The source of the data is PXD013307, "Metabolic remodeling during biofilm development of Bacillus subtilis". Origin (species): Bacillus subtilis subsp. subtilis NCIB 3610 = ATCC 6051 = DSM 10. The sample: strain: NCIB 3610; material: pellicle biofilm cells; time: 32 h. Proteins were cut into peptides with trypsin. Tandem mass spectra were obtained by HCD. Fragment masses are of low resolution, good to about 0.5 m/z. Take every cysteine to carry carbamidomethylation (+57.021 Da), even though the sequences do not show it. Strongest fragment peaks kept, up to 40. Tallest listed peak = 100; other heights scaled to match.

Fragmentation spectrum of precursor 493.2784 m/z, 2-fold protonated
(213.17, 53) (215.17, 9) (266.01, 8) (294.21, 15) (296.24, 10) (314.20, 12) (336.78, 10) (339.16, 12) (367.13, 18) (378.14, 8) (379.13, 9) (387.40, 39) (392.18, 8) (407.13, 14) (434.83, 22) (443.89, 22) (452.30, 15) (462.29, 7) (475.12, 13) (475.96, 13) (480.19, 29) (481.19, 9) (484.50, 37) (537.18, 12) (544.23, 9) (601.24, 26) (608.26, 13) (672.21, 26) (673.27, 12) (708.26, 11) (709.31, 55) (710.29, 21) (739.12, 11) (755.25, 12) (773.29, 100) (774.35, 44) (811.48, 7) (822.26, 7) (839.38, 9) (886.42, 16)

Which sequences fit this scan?
VLTAGHIM(+15.99)K
Chance of being right: 0.99
Also possible: none

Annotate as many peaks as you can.
* 213.17 = b2
* 294.21 = y2
* 314.20 = b3
* 336.78 = y6++
* 367.13 = b4-H2O
* 387.40 = y7++
* 407.13 = y3
* 443.89 = y8++
* 484.50 = precursor-H2O++
* 544.23 = y4
* 601.24 = y5
* 672.21 = y6
* 673.27 = y6 iso1
* 773.29 = y7
* 774.35 = y7 iso1
* 811.48 = a8
* 822.26 = b8-NH3
* 839.38 = b8
* 886.42 = y8

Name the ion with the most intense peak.
Ion y7 is the peak at m/z 773.29: the last 7 residues (TAGHIMK), charge 1+.

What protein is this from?
Glycine betaine transport ATP-binding protein OpuAA (opuAA, P46920), residues 278 to 286.

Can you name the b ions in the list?
b2, b3 and b8.